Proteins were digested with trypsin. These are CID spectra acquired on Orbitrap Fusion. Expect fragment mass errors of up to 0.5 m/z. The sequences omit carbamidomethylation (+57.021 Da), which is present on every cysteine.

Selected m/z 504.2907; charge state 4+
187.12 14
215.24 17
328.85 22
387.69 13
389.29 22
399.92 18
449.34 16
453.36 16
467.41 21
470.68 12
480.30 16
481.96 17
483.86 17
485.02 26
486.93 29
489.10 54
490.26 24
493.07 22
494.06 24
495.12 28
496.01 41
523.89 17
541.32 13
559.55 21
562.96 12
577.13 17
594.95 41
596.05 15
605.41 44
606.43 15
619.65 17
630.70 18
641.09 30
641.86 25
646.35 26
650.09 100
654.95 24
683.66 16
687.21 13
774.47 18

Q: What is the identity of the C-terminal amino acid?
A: Arginine, R.

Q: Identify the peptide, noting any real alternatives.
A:
* MRKPELAAAIAEKTDLTR | 99%

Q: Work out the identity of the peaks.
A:
mz,ion
605.41,y(5)
594.95,y(11)^2
485.02,b(9)^2
389.29,y(3)
467.41,y(8)^2
559.55,y(10)^2
630.70,y(12)^2
523.89,y(9)^2
577.13,b(11)^2
449.34,b(8)^2
606.43,y(5) M+1
687.21,y(13)^2
541.32,b(10)^2

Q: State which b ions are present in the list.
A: b8, b9, b10 and b11.

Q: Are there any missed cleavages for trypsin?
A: Missed cleavages: 2; C-terminal to R2 and K13.